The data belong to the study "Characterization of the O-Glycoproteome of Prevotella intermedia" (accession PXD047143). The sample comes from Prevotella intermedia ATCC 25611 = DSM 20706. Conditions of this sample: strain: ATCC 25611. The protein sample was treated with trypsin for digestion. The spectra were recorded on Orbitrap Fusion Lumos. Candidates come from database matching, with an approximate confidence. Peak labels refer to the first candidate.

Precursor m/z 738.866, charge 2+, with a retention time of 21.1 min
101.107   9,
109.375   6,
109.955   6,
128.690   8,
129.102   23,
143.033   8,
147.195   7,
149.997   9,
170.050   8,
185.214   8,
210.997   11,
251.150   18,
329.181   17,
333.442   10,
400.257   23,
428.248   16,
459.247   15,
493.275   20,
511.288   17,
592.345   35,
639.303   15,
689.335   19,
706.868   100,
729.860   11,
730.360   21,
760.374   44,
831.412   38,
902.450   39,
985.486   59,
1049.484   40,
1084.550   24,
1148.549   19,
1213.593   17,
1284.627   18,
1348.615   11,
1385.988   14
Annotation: 459.25: y3, 689.34: y5, 760.37: y6, 831.41: y7, 902.45: y8, 1049.48: y9, 1148.55: y10, 639.30: y11^2+, 1348.62: y12, 329.18: b3, 428.25: b4, 985.49: y9-64, 1084.55: y10-64, 1213.59: y11-64, 1284.63: y12-64, 511.29: b5-64, 101.11: a1, 400.26: a4, 706.87: precursor-64^2+, 729.86: precursor-18^2+, 730.36: precursor-17^2+
Top candidate: KAEVM(ox)AAATEHFR - firm, 99%
Share of listed intensity explained: 75%
Bond coverage: 9 of 12
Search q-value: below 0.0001
Precursor neutral mass: 1475.717 Da